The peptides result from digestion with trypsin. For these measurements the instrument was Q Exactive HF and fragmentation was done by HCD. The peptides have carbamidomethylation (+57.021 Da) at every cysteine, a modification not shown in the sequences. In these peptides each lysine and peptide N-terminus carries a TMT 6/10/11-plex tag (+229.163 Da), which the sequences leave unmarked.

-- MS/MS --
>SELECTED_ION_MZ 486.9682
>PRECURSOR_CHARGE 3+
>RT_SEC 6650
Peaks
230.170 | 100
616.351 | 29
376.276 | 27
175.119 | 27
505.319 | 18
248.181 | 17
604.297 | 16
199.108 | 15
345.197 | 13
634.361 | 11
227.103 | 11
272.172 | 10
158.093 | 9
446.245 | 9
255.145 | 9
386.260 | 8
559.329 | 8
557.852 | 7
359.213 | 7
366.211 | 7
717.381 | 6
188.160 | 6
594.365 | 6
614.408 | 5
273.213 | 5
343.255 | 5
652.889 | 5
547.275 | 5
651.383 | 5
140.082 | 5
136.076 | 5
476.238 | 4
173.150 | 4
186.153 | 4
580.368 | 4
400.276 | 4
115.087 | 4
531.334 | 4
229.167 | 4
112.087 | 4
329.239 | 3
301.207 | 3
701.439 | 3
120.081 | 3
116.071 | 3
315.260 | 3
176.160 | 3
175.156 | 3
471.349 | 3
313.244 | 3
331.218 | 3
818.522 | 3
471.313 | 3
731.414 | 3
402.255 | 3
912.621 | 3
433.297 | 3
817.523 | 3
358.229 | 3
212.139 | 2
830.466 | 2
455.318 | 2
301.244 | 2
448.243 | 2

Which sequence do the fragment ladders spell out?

Precursor: m/z 486.9682; charge: 3+; neutral mass: 1457.883 Da.

y ladder (C-terminus first), start = water + proton (19.018):
y1 175.119: +156.101 = R
y2 272.172: +97.053 = P
y ion 912.621: +640.449 = residues not identified by this step
Step from the final y ion to the whole peptide (MH+): 546.27 = tentatively M + W, after taking off the terminal +229.16, order unknown

b series | from N-terminus | start H+ (1.007):
b1 345.197: +344.190 = D with the terminal +229.16
b2 476.238: +131.041 = M
b3 547.275: +71.037 = A
b4 604.297: +57.022 = G
b5 717.381: +113.084 = L/I
b6 830.466: +113.085 = L/I
Subtracting water and the last b ion from MH+: 610.41 = residues not identified by this step

Across the two ladders, b 830.466 to the complement of y 272.172: 357.26 = K(+229.16)

The assignment is DMAGLLKPR, and calculation gives its mass as 1457.879 Da. The mass differences alone cannot distinguish L from I.

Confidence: confident, 99%
Peak assignments: 112.087 -> immonium R-NH3; 158.093 -> y1-NH3; 175.119 -> y1; 230.170 -> whole tag; 255.145 -> y2-NH3; 272.172 -> y2; 345.197 -> b1; 448.243 -> a2; 476.238 -> b2; 547.275 -> b3; 557.852 -> y8++; 594.365 -> b7++; 604.297 -> b4; 717.381 -> b5; 830.466 -> b6; 912.621 -> y6